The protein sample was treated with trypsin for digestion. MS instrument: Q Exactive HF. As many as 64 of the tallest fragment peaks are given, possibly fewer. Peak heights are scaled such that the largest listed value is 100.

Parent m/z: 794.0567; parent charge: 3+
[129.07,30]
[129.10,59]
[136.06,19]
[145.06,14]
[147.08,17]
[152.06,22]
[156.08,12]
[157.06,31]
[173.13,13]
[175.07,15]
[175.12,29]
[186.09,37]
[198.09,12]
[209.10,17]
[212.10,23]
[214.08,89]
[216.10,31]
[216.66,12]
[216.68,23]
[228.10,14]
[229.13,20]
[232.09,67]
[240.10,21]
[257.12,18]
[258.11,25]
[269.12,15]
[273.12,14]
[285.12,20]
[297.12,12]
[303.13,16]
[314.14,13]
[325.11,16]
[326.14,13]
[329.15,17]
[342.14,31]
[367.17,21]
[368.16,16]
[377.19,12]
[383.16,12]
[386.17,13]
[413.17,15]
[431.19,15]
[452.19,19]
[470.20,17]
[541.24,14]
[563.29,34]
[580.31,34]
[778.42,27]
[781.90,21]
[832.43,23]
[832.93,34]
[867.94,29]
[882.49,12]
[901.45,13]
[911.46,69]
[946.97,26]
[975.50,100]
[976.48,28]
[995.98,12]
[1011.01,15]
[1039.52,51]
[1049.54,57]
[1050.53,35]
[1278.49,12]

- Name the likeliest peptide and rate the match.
  SSGAGAGASATGSVNRPSSPTPPGGPR
Confidence: 0.99
Runners-up: none close

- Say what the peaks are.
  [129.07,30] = int(GA)
[129.10,59] = ?
[136.06,19] = ?
[145.06,14] = int(SG)
[147.08,17] = a2
[152.06,22] = ?
[156.08,12] = ?
[157.06,31] = b2-H2O
[173.13,13] = ?
[175.07,15] = b2
[175.12,29] = y1
[186.09,37] = int(GAG)
[198.09,12] = int(SGA-H2O)
[209.10,17] = ?
[212.10,23] = int(PGG)
[214.08,89] = b3-H2O
[216.10,31] = int(SGA)
[216.66,12] = ?
[216.68,23] = ?
[228.10,14] = ?
[229.13,20] = ?
[232.09,67] = b3
[240.10,21] = ?
[257.12,18] = int(GAGA)
[258.11,25] = ?
[269.12,15] = ?
[273.12,14] = int(SGAG)
[285.12,20] = b4-H2O
[297.12,12] = ?
[303.13,16] = b4
[314.14,13] = ?
[325.11,16] = ?
[326.14,13] = ?
[329.15,17] = ?
[342.14,31] = b5-H2O
[367.17,21] = ?
[368.16,16] = ?
[377.19,12] = ?
[383.16,12] = ?
[386.17,13] = ?
[413.17,15] = b6-H2O
[431.19,15] = b6
[452.19,19] = ?
[470.20,17] = b7-H2O
[541.24,14] = b8-H2O
[563.29,34] = y6-NH3
[580.31,34] = y6
[778.42,27] = y8
[781.90,21] = y16(2+)
[832.43,23] = y17(2+)
[832.93,34] = y17(2+) 13C
[867.94,29] = y18(2+)
[882.49,12] = ?
[901.45,13] = ?
[911.46,69] = y19(2+)
[946.97,26] = y20(2+)
[975.50,100] = y21(2+)
[976.48,28] = ?
[995.98,12] = ?
[1011.01,15] = y22(2+)
[1039.52,51] = y23(2+)
[1049.54,57] = y11
[1050.53,35] = ?
[1278.49,12] = ?

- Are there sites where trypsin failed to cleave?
  There are none.

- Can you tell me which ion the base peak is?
  m/z 975.50, ion y21(2+), the last 21 residues (GASATGSVNRPSSPTPPGGPR), charge 2+.

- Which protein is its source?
  Protein transport protein Sec61 subunit beta (Aud_010524, A0A8E0V4Q8, Aspergillus udagawae), residues 46 to 72; number of other genes with the same peptide: 5.

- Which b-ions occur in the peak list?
  b2, b3, b4 and b6.